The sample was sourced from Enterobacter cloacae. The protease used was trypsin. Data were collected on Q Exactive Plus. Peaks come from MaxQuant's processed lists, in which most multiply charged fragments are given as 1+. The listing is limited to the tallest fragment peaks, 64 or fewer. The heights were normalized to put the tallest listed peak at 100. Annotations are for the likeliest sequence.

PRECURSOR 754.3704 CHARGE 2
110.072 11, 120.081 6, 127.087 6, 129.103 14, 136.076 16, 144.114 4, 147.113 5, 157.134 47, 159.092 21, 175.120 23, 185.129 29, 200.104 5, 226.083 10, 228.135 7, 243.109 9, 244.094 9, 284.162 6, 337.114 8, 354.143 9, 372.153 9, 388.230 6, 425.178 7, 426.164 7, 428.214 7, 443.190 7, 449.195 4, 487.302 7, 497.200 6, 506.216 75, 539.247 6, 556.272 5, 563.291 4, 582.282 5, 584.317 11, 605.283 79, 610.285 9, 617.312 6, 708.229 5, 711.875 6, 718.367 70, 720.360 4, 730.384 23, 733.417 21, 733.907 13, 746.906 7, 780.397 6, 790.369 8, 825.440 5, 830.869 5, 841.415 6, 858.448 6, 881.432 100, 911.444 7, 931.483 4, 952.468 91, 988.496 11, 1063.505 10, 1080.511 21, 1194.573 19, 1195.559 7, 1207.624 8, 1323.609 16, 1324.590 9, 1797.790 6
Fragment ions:
  175.120 y1+ +R
  449.195 y3+ +C[Carbamidomethyl]N
  506.216 y4+ +G
  605.283 y5+ +V
  718.367 y6+ +I
  881.432 y7+ +Y
  952.468 y8+ +A
  1080.511 y9+ +Q
  1194.573 y10+ +N
  1323.609 y11+ +E
  185.129 b2+ +AI
  428.214 b4+ +EN
  556.272 b5+ +Q
  790.369 b7+ +AY
  1063.505 y9-NH3+
  539.247 b5-NH3+
  610.285 b6-NH3+
  157.134 a2+
  200.104 internal QA
  226.083 internal EN-H2O
  243.109 internal NQ
  244.094 internal EN
  354.143 internal ENQ-H2O
  372.153 internal ENQ
  443.190 internal ENQA
  136.076 immonium Y
Peptide: AIENQAYIVGC[Carbamidomethyl]NR (prob. 0.99)
Molecular formula: C63H102N20O21S | Matched intensity: 69% | Bond coverage: 10 of 12 | From protein: Omega-amidase YafV (HWQ14_00250, A0A7H8UBV1) | Species: Enterobacter cloacae | Residues whose order the peaks leave open: A1-I2, C11-N12